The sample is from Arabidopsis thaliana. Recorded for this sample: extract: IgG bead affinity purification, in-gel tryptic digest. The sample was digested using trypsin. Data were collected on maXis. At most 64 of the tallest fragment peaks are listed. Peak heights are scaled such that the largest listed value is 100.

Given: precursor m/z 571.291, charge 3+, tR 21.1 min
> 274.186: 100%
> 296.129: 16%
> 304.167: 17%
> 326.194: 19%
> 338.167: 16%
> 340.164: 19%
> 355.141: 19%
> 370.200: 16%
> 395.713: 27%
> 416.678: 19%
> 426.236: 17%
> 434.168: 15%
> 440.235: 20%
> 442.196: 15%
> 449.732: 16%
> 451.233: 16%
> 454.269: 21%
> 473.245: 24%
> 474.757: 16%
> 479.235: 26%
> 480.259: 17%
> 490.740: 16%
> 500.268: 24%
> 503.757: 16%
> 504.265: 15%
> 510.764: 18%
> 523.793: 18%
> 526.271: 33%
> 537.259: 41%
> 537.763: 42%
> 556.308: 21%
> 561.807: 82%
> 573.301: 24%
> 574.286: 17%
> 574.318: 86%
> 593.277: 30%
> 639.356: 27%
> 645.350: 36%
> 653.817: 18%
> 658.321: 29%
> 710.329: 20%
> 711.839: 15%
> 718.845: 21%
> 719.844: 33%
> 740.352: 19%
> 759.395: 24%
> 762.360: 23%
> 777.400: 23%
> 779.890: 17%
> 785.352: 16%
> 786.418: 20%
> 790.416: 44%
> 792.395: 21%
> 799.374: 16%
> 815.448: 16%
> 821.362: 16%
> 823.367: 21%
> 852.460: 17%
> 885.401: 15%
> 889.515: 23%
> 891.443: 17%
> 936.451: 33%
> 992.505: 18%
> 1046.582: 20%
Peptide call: HGGNINTEIHLHDVR (near certain, 99%)
Chemical formula: C72H114N26O23; Explained intensity: 27%; Residues whose order the peaks leave open: H1-G2, G3-I5, T7-E8, H12-D13, V14-R15
Fragment assignments: 274.186 [y2+], 537.763 [b10++ isotope], 537.259 [b10++], 526.271 [y4+], 936.451 [b9+], 719.844 [b13++], 593.277 [b6+], 639.356 [y5+], 479.235 [b5+], 759.395 [y13++], 823.367 [b8+], 653.817 [b12-NH3++]